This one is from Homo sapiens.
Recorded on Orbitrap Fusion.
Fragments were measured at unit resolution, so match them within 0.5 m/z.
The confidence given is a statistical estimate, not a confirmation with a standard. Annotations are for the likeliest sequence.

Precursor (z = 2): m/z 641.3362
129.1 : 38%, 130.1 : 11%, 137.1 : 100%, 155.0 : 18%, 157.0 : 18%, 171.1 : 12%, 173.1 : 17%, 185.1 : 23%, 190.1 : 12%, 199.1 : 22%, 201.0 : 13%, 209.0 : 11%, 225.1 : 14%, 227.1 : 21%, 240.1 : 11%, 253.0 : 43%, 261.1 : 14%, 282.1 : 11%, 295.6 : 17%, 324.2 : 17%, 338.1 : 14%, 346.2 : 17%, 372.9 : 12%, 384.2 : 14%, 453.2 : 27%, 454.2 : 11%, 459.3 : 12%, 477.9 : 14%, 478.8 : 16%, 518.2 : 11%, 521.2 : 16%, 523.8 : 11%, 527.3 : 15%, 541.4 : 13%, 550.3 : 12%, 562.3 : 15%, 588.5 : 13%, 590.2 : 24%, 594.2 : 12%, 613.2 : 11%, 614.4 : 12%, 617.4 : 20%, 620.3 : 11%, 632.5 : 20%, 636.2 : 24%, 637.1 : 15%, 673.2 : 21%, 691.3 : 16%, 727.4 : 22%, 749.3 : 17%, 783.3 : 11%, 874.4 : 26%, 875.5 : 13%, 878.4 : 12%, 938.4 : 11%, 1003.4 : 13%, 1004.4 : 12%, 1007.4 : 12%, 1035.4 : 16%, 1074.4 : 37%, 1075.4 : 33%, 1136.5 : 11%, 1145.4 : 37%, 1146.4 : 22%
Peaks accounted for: -
Sequences that fit: not identified
Precursor neutral mass: 1280.658 Da